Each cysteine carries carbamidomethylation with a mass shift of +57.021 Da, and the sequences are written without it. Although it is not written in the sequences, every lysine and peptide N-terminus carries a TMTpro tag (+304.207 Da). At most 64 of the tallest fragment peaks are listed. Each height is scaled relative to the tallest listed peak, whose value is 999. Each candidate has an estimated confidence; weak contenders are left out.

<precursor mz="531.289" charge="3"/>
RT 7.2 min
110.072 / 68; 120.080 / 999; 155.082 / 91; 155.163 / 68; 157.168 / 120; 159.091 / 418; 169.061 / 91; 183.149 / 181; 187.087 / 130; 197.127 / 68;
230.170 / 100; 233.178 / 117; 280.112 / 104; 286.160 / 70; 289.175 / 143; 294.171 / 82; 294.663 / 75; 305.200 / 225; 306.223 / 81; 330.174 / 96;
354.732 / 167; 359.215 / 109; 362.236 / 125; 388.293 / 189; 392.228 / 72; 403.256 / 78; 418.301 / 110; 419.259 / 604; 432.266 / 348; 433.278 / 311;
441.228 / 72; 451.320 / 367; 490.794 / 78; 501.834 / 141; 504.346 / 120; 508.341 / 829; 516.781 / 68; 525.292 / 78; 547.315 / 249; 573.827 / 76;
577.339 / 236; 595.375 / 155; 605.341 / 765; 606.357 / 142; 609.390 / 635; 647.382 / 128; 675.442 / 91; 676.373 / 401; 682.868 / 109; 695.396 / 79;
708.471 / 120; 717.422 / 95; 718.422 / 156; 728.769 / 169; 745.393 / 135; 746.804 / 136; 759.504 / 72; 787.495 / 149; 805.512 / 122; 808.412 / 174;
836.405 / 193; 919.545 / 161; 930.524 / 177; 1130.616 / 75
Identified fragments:
y1 451.320
y2 508.341
y3 609.390
y3++ 305.200
b1 419.259
b2 605.341
b3 676.373
b4 836.405
a2 577.339
a4 808.412
prec-H2O+++ 525.292
imm(F) 120.080
imm(W) 159.091
Top hit: NWACFTGK, probability 0.99
Molecular formula: C60[13C]14H112N14[15N]4O18S
Intensity explained: 49%
Bond coverage: 7 of 7
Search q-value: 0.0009
Species: Homo sapiens

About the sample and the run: The sample is from Homo sapiens. Sample details: run type: fraction series; material: spinal cord tissue; extract: high-pH reversed-phase peptide fraction; fraction: 25. The protein sample was treated with trypsin for digestion. Instrument: Orbitrap Astral (fragmentation by HCD).